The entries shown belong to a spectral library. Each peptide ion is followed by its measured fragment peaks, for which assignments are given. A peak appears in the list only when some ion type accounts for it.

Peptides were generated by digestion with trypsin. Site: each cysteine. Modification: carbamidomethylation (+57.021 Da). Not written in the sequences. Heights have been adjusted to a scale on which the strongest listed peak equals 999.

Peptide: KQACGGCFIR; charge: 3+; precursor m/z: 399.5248
```text
84.082 | 47 "K-NH3 immonium"
120.081 | 59 "b2-H2O++"
133.042 | 90 "C(cam) immonium"
175.118 | 112 "y1+"
218.137 | 33 "y3++"
240.131 | 47 "b2-NH3+"
275.078 | 40 "internal CGG"
288.200 | 291 "y2+"
328.194 | 43 "b3+"
435.273 | 999 "y3+"
471.211 | 48 "b4-NH3+"
545.246 | 85 "b5+"
595.301 | 378 "y4+"
602.268 | 90 "b6+"
652.324 | 237 "y5+"
709.352 | 116 "y6+"
734.305 | 47 "a7+"
762.317 | 87 "b7+"
869.385 | 43 "y7+"
909.369 | 46 "b8+"
```
Confidence: 99%

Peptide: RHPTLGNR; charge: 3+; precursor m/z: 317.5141
```text
70.065 | 999 "P immonium"
86.096 | 181 "L/I immonium"
87.055 | 40 "N immonium"
110.071 | 90 "H immonium"
112.087 | 121 "R-NH3 immonium"
139.074 | 31 "b2-NH3++"
147.587 | 142 "b2++"
157.109 | 65 "y1-H2O+"
158.092 | 54 "y1-NH3+"
171.113 | 130 "internal LG"
172.072 | 27 "internal GN"
175.119 | 162 "y1+"
181.097 | 70 "internal PT-H2O"
199.108 | 60 "internal PT"
207.125 | 28 "internal HP-CO"
235.118 | 31 "internal HP"
237.632 | 102 "b4-H2O++"
246.637 | 42 "b4++"
266.172 | 147 "a2+"
272.135 | 34 "y2-NH3+"
277.140 | 87 "b2-NH3+"
294.167 | 373 "b2+"
311.511 | 40 "parent-H2O+++"
329.156 | 52 "y3-NH3+"
346.183 | 267 "y3+"
442.243 | 31 "y4-NH3+"
459.267 | 315 "y4+"
474.259 | 42 "b4-H2O+"
542.300 | 15 "y5-H2O+"
560.315 | 242 "y5+"
657.369 | 47 "y6+"
```
Confidence: 99%